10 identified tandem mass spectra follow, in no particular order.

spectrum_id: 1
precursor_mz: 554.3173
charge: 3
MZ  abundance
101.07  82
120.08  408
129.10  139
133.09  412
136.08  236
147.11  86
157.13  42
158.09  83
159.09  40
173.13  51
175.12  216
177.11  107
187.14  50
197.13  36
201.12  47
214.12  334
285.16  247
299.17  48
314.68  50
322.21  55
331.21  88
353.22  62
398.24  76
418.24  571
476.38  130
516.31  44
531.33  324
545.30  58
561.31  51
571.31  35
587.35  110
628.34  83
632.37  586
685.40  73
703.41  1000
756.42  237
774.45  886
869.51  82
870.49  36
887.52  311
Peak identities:
mz,ion
175.12,y1+
331.21,y3+
418.24,y4+
531.33,y5+
632.37,y6+
703.41,y7+
774.45,y8+
887.52,y9+
214.12,b2+
285.16,b3+
398.24,b4+
545.30,b5+
158.09,y1-NH3+
685.40,y7-H2O+
869.51,y9-H2O+
870.49,y9-NH3+
628.34,b6-H2O+
756.42,b7-H2O+
173.13,internal LS-CO
201.12,internal LS
299.17,internal NAL
101.07,imm(Q)
120.08,imm(F)
Possible sequences:
- VNALFTQLAATLSGVR, very strong
Explained intensity: 78%

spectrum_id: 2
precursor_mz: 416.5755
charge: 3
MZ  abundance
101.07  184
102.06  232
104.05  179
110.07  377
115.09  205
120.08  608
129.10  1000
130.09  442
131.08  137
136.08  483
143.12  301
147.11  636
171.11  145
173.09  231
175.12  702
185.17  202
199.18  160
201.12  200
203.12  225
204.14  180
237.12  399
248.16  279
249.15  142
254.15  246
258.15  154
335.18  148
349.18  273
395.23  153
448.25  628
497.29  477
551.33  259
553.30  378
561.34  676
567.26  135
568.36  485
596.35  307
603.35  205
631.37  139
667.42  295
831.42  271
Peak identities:
mz,ion
147.11,y1+
248.16,y2+
395.23,y3+
553.30,y5+
497.29,b4+
249.15,b4++
596.35,b5+
129.10,y1-H2O+
130.09,y1-NH3+
448.25,y4-H2O+
568.36,a5+
258.15,internal VSA
120.08,imm(F)
Possible sequences:
- RKPDVVSAFTK, very strong
Explained intensity: 44%

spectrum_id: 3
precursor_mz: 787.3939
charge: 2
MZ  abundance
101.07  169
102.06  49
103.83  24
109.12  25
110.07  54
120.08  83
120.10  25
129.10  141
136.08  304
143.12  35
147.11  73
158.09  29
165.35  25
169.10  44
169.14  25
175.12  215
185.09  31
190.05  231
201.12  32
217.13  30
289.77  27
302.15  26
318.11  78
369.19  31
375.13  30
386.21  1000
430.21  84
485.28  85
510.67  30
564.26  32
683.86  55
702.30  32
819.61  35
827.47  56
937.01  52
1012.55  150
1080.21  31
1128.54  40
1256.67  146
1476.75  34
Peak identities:
mz,ion
175.12,y1+
386.21,y3+
485.28,y4+
827.47,y7+
1012.55,y9+
1256.67,y11+
190.05,b1+
318.11,b2+
158.09,y1-NH3+
369.19,y3-NH3+
683.86,y12-H2O++
302.15,internal PFG
430.21,internal QPFG
101.07,imm(Q)
120.08,imm(F)
Possible sequences:
- (ac)-M(ox)QPFGQTQLVPNR, very strong
Explained intensity: 66%

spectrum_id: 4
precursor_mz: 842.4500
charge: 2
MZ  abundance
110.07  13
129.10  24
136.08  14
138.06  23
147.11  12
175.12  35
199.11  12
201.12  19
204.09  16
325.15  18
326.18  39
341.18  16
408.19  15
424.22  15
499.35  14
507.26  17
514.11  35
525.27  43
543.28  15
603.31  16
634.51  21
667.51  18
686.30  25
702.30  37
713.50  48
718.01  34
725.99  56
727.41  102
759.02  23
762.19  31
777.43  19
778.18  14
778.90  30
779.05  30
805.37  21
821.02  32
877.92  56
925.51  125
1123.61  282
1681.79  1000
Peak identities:
mz,ion
147.11,y1+
727.41,y7+
925.51,y9+
1123.61,y11+
201.12,b2+
129.10,y1-H2O+
341.18,b4-H2O+
543.28,b6-H2O+
424.22,internal PTPGA
Possible sequences:
- VTGTTTPTPTPGAQVQK, strong
Explained intensity: 25%

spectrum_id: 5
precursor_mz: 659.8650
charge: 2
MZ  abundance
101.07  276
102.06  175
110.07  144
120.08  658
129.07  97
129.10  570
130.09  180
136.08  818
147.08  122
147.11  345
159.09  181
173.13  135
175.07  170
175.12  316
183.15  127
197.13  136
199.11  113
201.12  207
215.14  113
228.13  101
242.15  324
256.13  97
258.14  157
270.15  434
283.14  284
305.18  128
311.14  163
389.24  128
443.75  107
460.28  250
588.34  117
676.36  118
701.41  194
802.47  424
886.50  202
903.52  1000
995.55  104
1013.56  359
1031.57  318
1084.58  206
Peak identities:
mz,ion
147.11,y1+
389.24,y3+
460.28,y4+
588.34,y5+
701.41,y6+
802.47,y7+
903.52,y8+
1031.57,y9+
175.07,b2+
129.10,y1-H2O+
130.09,y1-NH3+
258.14,y2-H2O+
886.50,y8-NH3+
443.75,y8-NH3++
1013.56,y9-H2O+
270.15,b3-H2O+
147.08,a2+
173.13,internal SL-CO
197.13,internal TL-H2O
201.12,internal SL
215.14,internal TL
242.15,internal LQ
101.07,imm(Q)
102.06,imm(E)
Possible sequences:
- SSLQTTLQALEK, very strong
Explained intensity: 64%

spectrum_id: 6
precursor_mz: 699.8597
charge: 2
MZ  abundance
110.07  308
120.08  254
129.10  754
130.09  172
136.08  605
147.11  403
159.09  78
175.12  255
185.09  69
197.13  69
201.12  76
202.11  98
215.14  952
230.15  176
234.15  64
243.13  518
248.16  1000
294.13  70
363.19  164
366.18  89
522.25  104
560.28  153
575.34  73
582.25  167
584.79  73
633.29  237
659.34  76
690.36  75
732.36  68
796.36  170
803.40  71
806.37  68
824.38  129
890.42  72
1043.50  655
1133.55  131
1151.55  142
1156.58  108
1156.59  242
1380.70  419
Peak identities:
mz,ion
147.11,y1+
248.16,y2+
363.19,y3+
575.34,y5+
1043.50,y9+
522.25,y9++
1156.59,y10+
243.13,b2+
824.38,b7+
1151.55,b10+
129.10,y1-H2O+
130.09,y1-NH3+
230.15,y2-H2O+
806.37,b7-H2O+
1133.55,b10-H2O+
215.14,a2+
201.12,internal IS
366.18,internal HDI
110.07,imm(H)
Possible sequences:
- EIISEHDIVDTK, very strong
Explained intensity: 65%

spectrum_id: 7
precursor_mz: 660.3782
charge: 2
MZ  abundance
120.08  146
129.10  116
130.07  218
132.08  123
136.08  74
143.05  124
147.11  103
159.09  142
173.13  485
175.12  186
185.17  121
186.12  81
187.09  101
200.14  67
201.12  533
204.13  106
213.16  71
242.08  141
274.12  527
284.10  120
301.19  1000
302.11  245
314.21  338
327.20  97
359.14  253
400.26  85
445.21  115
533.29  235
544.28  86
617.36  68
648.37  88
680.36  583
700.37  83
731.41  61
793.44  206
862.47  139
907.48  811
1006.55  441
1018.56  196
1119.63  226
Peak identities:
mz,ion
175.12,y1+
533.29,y5+
680.36,y6+
793.44,y7+
907.48,y8+
1006.55,y9+
1119.63,y10+
201.12,b2+
314.21,b3+
173.13,a2+
185.17,internal LV-CO
213.16,internal LV
327.20,internal LVN
120.08,imm(F)
Possible sequences:
- SILVNIFGGIMR, very strong
Explained intensity: 50%

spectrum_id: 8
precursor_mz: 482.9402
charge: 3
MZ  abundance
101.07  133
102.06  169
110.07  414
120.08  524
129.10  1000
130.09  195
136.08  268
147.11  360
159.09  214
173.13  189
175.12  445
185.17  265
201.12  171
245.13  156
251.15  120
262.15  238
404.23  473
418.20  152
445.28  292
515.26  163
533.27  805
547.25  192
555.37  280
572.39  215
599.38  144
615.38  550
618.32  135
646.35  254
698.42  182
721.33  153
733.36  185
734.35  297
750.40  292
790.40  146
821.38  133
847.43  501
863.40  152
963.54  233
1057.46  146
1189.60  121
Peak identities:
mz,ion
175.12,y1+
404.23,y3+
533.27,y4+
646.35,y5+
790.40,y7+
847.43,y8+
129.10,b2++
515.26,y4-H2O+
101.07,imm(Q)
102.06,imm(E)
120.08,imm(F)
Possible sequences:
- KKPFVGGSLETQR, very strong
Explained intensity: 42%

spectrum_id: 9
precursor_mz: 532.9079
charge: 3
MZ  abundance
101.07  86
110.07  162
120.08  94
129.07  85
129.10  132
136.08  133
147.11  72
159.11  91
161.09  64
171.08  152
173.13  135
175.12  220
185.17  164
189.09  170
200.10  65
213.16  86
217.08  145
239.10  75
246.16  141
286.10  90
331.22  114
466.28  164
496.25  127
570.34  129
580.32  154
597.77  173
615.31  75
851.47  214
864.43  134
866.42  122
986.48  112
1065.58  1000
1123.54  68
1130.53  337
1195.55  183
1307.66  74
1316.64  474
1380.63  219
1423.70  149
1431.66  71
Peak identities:
mz,ion
175.12,y1+
331.22,y2+
597.77,y9++
1380.63,y11+
217.08,b2+
1130.53,y9-CH4SO+
1316.64,y11-CH4SO+
1431.66,y12-CH4SO+
286.10,b3-H2O+
189.09,a2+
101.07,imm(Q)
Possible sequences:
- TDSVGQWTEM(ox)DRR, strong
Explained intensity: 33%

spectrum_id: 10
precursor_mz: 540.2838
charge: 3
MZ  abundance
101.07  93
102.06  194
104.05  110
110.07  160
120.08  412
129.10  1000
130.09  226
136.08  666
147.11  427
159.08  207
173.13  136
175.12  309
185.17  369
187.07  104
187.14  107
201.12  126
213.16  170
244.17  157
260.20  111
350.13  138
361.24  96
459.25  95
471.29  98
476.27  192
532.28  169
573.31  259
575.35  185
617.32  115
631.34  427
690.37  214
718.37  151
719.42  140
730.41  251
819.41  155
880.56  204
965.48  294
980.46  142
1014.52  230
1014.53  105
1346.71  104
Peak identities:
mz,ion
147.11,y1+
260.20,y2+
361.24,y3+
476.27,y4+
575.35,y5+
690.37,y6+
819.41,y7+
573.31,b5+
129.10,y1-H2O+
130.09,y1-NH3+
459.25,y4-NH3+
102.06,imm(E)
104.05,imm(M)
Possible sequences:
- MKEALLNEDVDTIK, very strong
Explained intensity: 37%

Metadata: Taxon: Trypanosoma brucei. The peptides result from digestion with trypsin. The mass spectrometer used for acquisition was Q Exactive. Where isotope peaks gave a fragment's charge, it was converted to its singly charged m/z.